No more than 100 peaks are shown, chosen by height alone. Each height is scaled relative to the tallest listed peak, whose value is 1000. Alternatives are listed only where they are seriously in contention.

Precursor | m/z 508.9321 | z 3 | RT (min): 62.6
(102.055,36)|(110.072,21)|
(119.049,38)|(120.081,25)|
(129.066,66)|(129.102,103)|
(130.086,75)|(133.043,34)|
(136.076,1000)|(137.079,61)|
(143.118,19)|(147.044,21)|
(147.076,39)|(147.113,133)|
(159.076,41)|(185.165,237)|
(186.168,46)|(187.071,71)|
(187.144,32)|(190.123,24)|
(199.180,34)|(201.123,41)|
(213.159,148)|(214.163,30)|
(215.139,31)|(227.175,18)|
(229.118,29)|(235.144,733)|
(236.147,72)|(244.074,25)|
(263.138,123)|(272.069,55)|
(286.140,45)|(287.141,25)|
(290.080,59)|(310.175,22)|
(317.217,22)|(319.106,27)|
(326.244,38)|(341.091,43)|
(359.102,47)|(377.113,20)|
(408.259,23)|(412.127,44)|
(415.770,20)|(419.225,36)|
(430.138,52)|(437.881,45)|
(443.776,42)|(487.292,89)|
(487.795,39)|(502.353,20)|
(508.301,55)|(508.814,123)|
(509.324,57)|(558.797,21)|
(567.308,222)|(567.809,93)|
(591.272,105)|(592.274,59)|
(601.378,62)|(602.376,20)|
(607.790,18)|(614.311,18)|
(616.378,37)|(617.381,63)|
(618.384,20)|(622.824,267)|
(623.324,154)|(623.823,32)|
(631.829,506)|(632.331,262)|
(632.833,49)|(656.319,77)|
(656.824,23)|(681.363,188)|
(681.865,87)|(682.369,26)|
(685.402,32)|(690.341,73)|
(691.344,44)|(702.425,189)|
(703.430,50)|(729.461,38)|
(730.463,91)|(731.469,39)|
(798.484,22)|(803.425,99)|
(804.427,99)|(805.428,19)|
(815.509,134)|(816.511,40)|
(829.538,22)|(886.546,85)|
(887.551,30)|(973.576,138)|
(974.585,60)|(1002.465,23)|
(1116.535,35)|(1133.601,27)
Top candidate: YVEC[Carbamidomethyl]SALTQRGLK
Reliability: 0.99
PTMs: carbamidomethylation on C4; Calculated monoisotopic mass: 1523.7766 Da; Intensity explained: 70%; Bonds covered: 10 of 12; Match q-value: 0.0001; From protein: Isoform 1 of Cell division control protein 42 homolog (CDC42, P60953-1); Residues: 154-166; Residues the ladder does not order: Q9-R10, G11-L12
Labelled peaks: 147.11 (y1), 317.22 (y3), 601.38 (y5), 702.43 (y6), 815.51 (y7), 408.26 (y7++), 886.55 (y8), 443.78 (y8++), 973.58 (y9), 487.29 (y9++), 1133.60 (y10), 567.31 (y10++), 631.83 (y11++), 681.36 (y12++), 263.14 (b2), 129.10 (y1-H2O), 130.09 (y1-NH3), 685.40 (y6-NH3), 798.48 (y7-NH3), 558.80 (y10-NH3++), 622.82 (y11-H2O++), 235.14 (a2), 159.08 (int. SA), 187.14 (int. LT-CO), 201.12 (int. VE-CO), 215.14 (int. LT), 229.12 (int. VE), 272.07 (int. EC[Carbamidomethyl]-H2O), 290.08 (int. EC[Carbamidomethyl]), 319.11 (int. C[Carbamidomethyl]SA), 359.10 (int. EC[Carbamidomethyl]S-H2O), 377.11 (int. EC[Carbamidomethyl]S), 102.06 (imm(E)), 133.04 (imm(C(cam))), 136.08 (imm(Y)), 137.08 (imm(Y) isotope), 236.15 (a2 isotope), 487.80 (y9++ isotope), 567.81 (y10++ isotope), 602.38 (y5 isotope), 623.32 (y11-H2O++ isotope), 623.82 (y11-H2O++ 2nd isotope), 632.33 (y11++ isotope), 632.83 (y11++ 2nd isotope), 681.87 (y12++ isotope), 682.37 (y12++ 2nd isotope), 703.43 (y6 isotope), 816.51 (y7 isotope), 887.55 (y8 isotope), 974.59 (y9 isotope)

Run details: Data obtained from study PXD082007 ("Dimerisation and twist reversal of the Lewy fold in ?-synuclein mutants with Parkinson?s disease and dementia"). Sample from Homo sapiens. The sample: material: brain; extract: sarkosyl-insoluble fraction; method: label-free LC-MS/MS, Q Exactive Plus. Cleaved with trypsin. Fragmentation by HCD.